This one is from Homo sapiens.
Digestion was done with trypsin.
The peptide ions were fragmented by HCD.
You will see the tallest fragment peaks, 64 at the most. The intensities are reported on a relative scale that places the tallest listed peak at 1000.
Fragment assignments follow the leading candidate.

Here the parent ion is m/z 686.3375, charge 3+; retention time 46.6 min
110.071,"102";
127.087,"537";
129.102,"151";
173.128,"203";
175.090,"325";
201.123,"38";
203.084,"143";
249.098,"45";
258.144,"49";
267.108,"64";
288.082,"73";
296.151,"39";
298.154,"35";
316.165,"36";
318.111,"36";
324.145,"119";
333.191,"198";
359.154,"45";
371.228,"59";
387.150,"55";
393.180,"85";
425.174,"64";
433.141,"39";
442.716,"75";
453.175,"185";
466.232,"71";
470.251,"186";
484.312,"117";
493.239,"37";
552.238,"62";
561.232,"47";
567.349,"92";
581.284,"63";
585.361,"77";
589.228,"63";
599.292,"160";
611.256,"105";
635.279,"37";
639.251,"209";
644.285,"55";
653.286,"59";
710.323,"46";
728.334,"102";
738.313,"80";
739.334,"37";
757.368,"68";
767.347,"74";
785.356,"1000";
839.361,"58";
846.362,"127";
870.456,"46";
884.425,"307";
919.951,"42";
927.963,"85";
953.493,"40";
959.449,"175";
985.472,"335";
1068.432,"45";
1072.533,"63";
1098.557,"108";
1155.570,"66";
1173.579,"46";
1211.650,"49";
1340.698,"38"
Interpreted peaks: {"333.19": "y2", "470.25": "y3", "599.29": "y4", "728.33": "y5", "785.36": "y6", "393.18": "y6^2+", "884.43": "y7", "442.72": "y7^2+", "985.47": "y8", "493.24": "y8^2+", "1098.56": "y9", "1211.65": "y10", "870.46": "y15^2+", "927.96": "y16^2+", "203.08": "b2", "318.11": "b3", "433.14": "b4", "589.23": "b6", "846.36": "b8", "959.45": "b9", "1072.53": "b10", "1173.58": "b11", "129.10": "y1-H2O", "316.17": "y2-NH3", "581.28": "y4-H2O", "710.32": "y5-H2O", "767.35": "y6-H2O", "1155.57": "b11-H2O", "175.09": "a2", "561.23": "a6", "173.13": "internal TV-CO", "201.12": "internal TV", "249.10": "internal EH-H2O", "258.14": "internal KE", "267.11": "internal EH", "288.08": "internal DDG", "296.15": "internal HW-CO", "324.15": "internal HW", "371.23": "internal KEL", "387.15": "internal DDGV", "453.18": "internal GQ(+0.98)EH", "484.31": "internal KELL", "110.07": "Imm-H"}
Possible peptides:
1. AMDDGVKELLTVGQ(+0.98)EHWK | 99%
Modifications: deamidation on Q14; Elemental formula: C90H141N23O30S; Precursor error: -1.4 ppm; Source protein: Sorting nexin-9 (SNX9, Q9Y5X1)